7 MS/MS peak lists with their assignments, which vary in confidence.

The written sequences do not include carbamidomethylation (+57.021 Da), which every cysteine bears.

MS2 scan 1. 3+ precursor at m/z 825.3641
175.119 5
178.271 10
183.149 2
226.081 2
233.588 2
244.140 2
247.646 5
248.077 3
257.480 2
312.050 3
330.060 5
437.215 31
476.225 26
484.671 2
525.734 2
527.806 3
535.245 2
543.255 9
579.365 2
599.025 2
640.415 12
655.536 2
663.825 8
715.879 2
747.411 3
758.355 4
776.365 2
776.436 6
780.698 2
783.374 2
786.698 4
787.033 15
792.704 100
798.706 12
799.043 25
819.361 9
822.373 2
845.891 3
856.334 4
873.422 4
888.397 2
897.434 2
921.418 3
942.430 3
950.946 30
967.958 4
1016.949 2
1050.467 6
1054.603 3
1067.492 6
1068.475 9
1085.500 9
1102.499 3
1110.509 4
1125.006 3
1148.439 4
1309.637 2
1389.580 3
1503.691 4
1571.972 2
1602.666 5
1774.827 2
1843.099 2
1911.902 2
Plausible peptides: {"RSYS[Phospho]PNAYEIQPDYSEYRR": "98%"}
Formula: C105H153N30O38P; Backbone bonds with an ion: 8 of 18
Peak annotations: 175.119 is y1, 244.140 is b2, 247.646 is y3++, 437.215 is y6++, 476.225 is b4-H3PO4, 525.734 is b9-H3PO4++, 543.255 is y8++, 663.825 is y10++, 758.355 is b7-H3PO4, 792.704 is parent-H3PO4+++, 819.361 is parent-H2O+++, 856.334 is b7, 873.422 is y6, 921.418 is b8-H3PO4, 942.430 is y15-NH3++, 950.946 is y15++, 1050.467 is b9-H3PO4, 1067.492 is y8-H2O, 1068.475 is y8-NH3, 1085.500 is y8, 1110.509 is y18-H3PO4++, 1148.439 is b9, 1389.580 is b11, 1503.691 is b13-H3PO4

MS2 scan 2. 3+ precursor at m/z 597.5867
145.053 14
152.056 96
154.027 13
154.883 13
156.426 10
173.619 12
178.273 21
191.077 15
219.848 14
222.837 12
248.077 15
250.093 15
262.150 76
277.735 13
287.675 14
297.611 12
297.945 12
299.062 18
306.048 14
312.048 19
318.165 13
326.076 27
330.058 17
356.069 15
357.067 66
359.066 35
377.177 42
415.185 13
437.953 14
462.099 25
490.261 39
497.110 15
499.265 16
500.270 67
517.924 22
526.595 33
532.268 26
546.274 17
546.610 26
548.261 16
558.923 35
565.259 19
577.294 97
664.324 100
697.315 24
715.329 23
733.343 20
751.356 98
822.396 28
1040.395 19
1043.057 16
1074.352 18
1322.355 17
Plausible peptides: {"SGT[Phospho]PDKESSASSSLDSR": "35%", "S[Phospho]GTPDKESSASSSLDSR": "35%", "SGTPDKES[Phospho]SASSSLDSR": "15%", "SGTPDKESS[Phospho]ASSSLDSR": "10%"}
The fragments leave the site open.
Peak annotations for the first candidate: 262.150 is y2, 326.076 is b3, 377.177 is y3, 490.261 is y4, 577.294 is y5, 664.324 is y6, 697.315 is b7-H3PO4, 733.343 is y14++, 751.356 is y7, 822.396 is y8, 1040.395 is b10

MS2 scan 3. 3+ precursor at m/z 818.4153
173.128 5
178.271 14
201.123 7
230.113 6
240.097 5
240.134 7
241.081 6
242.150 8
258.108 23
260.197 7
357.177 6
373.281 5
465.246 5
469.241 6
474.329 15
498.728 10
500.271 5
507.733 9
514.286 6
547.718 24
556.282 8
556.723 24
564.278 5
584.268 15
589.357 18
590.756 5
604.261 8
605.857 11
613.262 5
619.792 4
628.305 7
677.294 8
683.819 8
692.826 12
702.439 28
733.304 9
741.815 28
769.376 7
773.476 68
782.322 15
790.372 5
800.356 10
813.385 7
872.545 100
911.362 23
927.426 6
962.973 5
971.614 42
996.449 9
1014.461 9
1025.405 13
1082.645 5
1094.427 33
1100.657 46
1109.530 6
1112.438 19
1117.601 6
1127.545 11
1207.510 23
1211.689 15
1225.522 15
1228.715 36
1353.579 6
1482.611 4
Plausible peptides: {"RTQS[Phospho]TQENSLQEVVAIDTLLK": "55%", "RT[Phospho]QSTQENSLQEVVAIDTLLK": "20%", "RTQST[Phospho]QENSLQEVVAIDTLLK": "20%"}
The fragments leave the site open.
Peak annotations for the first candidate: 173.128 is internal SL-CO, 201.123 is internal SL, 230.113 is internal TQ, 240.097 is internal QE-H2O, 242.150 is internal LQ, 258.108 is internal QE, 260.197 is y2, 357.177 is internal QEV, 373.281 is y3, 474.329 is y4, 507.733 is b9-H3PO4++, 547.718 is b9-H2O++, 556.282 is b5-H3PO4, 556.723 is b9++, 564.278 is b10-H3PO4++, 589.357 is y5, 604.261 is b10-H2O++, 605.857 is y11-H2O++, 613.262 is b10++, 628.305 is b11-H3PO4++, 677.294 is b11++, 692.826 is b12-H3PO4++, 702.439 is y6, 733.304 is b12-NH3++, 741.815 is b12++, 773.476 is y7, 782.322 is b6, 813.385 is b7-H3PO4, 872.545 is y8, 911.362 is b7, 927.426 is b8-H3PO4, 971.614 is y9, 1014.461 is b9-H3PO4, 1025.405 is b8, 1082.645 is y10-H2O, 1094.427 is b9-H2O, 1100.657 is y10, 1112.438 is b9, 1127.545 is b10-H3PO4, 1207.510 is b10-H2O, 1211.689 is y11-NH3, 1225.522 is b10, 1228.715 is y11, 1353.579 is b11, 1482.611 is b12

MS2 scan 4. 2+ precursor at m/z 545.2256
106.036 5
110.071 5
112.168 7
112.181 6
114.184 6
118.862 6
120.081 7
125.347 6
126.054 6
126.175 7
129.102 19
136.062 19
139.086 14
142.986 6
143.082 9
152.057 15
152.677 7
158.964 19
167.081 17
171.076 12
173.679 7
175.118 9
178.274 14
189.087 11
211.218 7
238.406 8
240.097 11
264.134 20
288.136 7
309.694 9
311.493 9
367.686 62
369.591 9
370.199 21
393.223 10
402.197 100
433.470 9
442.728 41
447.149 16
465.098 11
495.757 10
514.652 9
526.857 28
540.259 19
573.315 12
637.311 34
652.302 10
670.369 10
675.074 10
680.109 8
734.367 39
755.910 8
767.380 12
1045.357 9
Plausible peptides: {"TSS[Phospho]PPM[Oxidation]FAR": "85%", "T[Phospho]SSPPM[Oxidation]FAR": "5%"}
The fragments leave the site open.
Formula: C43H69N12O17PS; Backbone bonds with an ion: 6 of 8
Peak annotations for the first candidate: 120.081 is Imm-F, 171.076 is b2-H2O, 175.118 is y1, 189.087 is b2, 367.686 is y6++, 393.223 is y3, 402.197 is y7-H3PO4++, 540.259 is y4, 573.315 is y5-CH4SO, 637.311 is y5, 670.369 is y6-CH4SO, 734.367 is y6

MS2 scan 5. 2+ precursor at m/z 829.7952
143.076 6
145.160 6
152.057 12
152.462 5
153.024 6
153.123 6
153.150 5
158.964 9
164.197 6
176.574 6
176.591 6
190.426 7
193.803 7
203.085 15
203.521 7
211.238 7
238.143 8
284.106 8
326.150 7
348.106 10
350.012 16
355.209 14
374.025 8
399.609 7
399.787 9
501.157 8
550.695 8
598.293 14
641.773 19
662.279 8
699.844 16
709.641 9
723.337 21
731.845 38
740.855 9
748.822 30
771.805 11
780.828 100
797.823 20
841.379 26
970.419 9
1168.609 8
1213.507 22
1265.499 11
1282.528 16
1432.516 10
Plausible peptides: {"M[Oxidation]MS[Phospho]DQENENEHAK": "60%", "MM[Oxidation]S[Phospho]DQENENEHAK": "40%"}
The fragments leave the site open.
Peak annotations for the first candidate: 348.106 is b3-H3PO4, 355.209 is y3, 598.293 is y5, 641.773 is y11-H3PO4++, 841.379 is y7, 970.419 is y8, 1213.507 is y10, 1282.528 is y11-H3PO4

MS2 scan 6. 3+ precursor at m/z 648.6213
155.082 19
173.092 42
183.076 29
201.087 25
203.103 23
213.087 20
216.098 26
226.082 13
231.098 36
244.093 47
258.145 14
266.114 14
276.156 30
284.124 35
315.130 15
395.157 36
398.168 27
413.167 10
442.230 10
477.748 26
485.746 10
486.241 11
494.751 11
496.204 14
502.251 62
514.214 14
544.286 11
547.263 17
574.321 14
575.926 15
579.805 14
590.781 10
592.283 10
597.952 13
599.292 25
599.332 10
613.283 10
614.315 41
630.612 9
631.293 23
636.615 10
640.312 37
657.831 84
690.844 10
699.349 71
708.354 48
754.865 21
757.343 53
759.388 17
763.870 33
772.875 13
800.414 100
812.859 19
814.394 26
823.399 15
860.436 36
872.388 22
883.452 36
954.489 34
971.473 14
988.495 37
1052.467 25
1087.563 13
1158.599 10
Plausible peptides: {"EATETSS[Phospho]AVQTKEPEEK": "80%", "EATETS[Phospho]SAVQTKEPEEK": "15%"}
The fragments leave the site open.
Peak annotations for the first candidate: 173.092 is a2, 183.076 is b2-H2O, 201.087 is b2, 203.103 is y3++, 213.087 is internal TE-H2O, 231.098 is internal TE, 258.145 is y2-H2O, 276.156 is y2, 284.124 is b3-H2O, 413.167 is b4-H2O, 485.746 is y8-H2O++, 486.241 is y8-NH3++, 494.751 is y8++, 502.251 is y4, 514.214 is b5-H2O, 544.286 is y9++, 579.805 is y10++, 613.283 is y5-H2O, 614.315 is y11-H3PO4++, 631.293 is y5, 657.831 is y12-H3PO4++, 708.354 is y13-H3PO4++, 757.343 is y13++, 759.388 is y6, 772.875 is y14-H3PO4++, 812.859 is y14-H2O++, 823.399 is y15-H3PO4++, 860.436 is y7, 872.388 is y15++, 971.473 is y8-NH3, 988.495 is y8, 1087.563 is y9, 1158.599 is y10

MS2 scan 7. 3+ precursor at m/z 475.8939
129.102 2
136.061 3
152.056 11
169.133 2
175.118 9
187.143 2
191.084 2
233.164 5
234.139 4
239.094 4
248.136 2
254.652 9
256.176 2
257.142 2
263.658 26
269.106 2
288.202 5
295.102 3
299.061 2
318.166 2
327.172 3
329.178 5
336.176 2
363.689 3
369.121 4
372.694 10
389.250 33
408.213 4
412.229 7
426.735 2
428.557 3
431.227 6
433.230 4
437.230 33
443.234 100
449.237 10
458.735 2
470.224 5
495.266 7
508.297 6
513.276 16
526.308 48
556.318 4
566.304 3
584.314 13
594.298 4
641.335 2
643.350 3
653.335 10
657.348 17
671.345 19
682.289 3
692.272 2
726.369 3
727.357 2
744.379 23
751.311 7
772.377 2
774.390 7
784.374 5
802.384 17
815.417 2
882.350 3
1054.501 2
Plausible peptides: {"RVSS[Phospho]TASMHTLR": "55%", "RVS[Phospho]STASMHTLR": "40%"}
The fragments leave the site open.
Peak annotations for the first candidate: 175.118 is y1, 254.652 is y4-H2O++, 256.176 is b2, 257.142 is b5-H3PO4++, 263.658 is y4++, 269.106 is internal MH, 288.202 is y2, 329.178 is y5++, 336.176 is b7-H3PO4++, 363.689 is y6-H2O++, 372.694 is y6++, 389.250 is y3, 408.213 is y7++, 412.229 is b4-H3PO4, 443.234 is parent-H3PO4+++, 458.735 is y8++, 508.297 is y4-H2O, 513.276 is b5-H3PO4, 526.308 is y4, 584.314 is b6-H3PO4, 657.348 is y5, 671.345 is b7-H3PO4, 682.289 is b6, 726.369 is y6-H2O, 727.357 is y6-NH3, 744.379 is y6, 751.311 is b7-H2O, 802.384 is b8-H3PO4, 815.417 is y7, 882.350 is b8-H2O

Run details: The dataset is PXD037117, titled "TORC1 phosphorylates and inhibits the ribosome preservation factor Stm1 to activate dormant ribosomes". The study's record names Saccharomyces cerevisiae and Homo sapiens. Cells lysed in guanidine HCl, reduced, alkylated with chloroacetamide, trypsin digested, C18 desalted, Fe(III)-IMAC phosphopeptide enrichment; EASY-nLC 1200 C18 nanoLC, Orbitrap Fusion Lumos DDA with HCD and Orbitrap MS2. Spectra were acquired on Orbitrap Fusion Lumos.